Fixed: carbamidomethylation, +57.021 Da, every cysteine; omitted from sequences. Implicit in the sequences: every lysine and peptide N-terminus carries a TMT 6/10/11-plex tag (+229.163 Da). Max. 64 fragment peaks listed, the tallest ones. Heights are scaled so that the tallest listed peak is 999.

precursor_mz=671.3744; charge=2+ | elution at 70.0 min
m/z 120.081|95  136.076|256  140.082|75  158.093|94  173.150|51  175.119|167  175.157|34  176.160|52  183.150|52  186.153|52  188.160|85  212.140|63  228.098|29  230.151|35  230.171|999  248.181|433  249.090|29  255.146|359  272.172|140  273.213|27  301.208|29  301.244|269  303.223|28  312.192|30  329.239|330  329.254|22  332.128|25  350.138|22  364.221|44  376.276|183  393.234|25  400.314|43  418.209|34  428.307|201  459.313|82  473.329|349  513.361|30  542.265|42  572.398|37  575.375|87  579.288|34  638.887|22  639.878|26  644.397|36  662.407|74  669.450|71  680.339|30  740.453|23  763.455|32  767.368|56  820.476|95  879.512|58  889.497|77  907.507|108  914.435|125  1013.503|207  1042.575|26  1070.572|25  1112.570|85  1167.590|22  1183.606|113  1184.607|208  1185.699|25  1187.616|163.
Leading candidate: VVFSTGSYPR
Confidence: almost certain, 99%
Molecular formula: C59[13C]4H97N14[15N]O17 | Calculated monoisotopic mass: 1340.7291 Da | Precursor mass error: +3.8 ppm | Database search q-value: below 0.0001 | Order not fixed by the main ion series: none
Assigned peaks:
m/z 120.081|95[immonium F]  136.076|256[immonium Y]  140.082|75[?]  158.093|94[y(1)-NH3]  173.150|51[?]  175.119|167[y(1)]  175.157|34[?]  176.160|52[?]  183.150|52[?]  186.153|52[?]  188.160|85[?]  212.140|63[?]  228.098|29[?]  230.151|35[?]  230.171|999[intact tag]  248.181|433[?]  249.090|29[?]  255.146|359[y(2)-NH3]  272.172|140[y(2)]  273.213|27[?]  301.208|29[?]  301.244|269[a(1)]  303.223|28[?]  312.192|30[?]  329.239|330[b(1)]  329.254|22[?]  332.128|25[?]  350.138|22[?]  364.221|44[?]  376.276|183[?]  393.234|25[?]  400.314|43[a(2)]  418.209|34[y(3)-NH3]  428.307|201[b(2)]  459.313|82[?]  473.329|349[?]  513.361|30[?]  542.265|42[?]  572.398|37[?]  575.375|87[b(3)]  579.288|34[y(5)]  638.887|22[?]  639.878|26[?]  644.397|36[b(4)-H2O]  662.407|74[b(4)]  669.450|71[?]  680.339|30[y(6)]  740.453|23[?]  763.455|32[b(5)]  767.368|56[y(7)]  820.476|95[b(6)]  879.512|58[a(7)]  889.497|77[b(7)-H2O]  907.507|108[b(7)]  914.435|125[y(8)]  1013.503|207[y(9)]  1042.575|26[a(8)]  1070.572|25[b(8)]  1112.570|85[?]  1167.590|22[?]  1183.606|113[?]  1184.607|208[?]  1185.699|25[?]  1187.616|163[?].

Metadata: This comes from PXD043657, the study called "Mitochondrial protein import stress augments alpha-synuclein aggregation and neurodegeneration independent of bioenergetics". Sample origin: Mus musculus. Conditions of this sample: material: spinal cord, Triton X-100 insoluble fraction; extract: 0.5% Triton X-100 insoluble fraction. Protease: trypsin. Instrument of acquisition: Orbitrap Fusion Lumos.